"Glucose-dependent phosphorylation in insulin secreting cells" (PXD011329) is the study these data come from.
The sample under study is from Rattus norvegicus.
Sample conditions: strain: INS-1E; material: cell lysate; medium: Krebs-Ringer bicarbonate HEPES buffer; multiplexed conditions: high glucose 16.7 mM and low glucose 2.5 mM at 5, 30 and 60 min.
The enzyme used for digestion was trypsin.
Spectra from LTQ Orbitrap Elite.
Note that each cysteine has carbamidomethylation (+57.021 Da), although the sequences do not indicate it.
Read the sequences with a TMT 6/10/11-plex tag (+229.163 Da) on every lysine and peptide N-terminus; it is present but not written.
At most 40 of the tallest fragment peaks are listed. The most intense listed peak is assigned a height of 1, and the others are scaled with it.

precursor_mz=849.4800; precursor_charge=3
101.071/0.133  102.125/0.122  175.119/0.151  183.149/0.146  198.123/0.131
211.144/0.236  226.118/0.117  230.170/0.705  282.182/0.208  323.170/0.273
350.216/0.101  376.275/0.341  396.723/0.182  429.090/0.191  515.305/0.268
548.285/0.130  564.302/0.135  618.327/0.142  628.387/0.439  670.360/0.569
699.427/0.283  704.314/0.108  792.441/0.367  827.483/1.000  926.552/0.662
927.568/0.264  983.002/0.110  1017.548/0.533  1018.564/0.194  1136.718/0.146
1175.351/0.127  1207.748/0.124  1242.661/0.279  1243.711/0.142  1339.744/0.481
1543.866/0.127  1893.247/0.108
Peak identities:
827.483,b6
230.170,tag ion
926.552,b7
670.360,y14(2+)
1017.548,y11
628.387,b4
792.441,y8
699.427,b5
1242.661,y13
323.170,internal-PPQ
515.305,b3
211.144,internal-PL
282.182,internal-PLA
396.723,y8(2+)
175.119,y1
183.149,internal-PL-28
564.302,y12-18(2+)
101.071,Imm-Q
198.123,internal-PQ-28
548.285,internal-PPQPGA
226.118,internal-PQ
What it could be: {"EGVLAQVPLAPPQPGAPPSPAPAR": 0.90}
Intensity explained: 71%
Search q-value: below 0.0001
Measured neutral mass: 2545.418 Da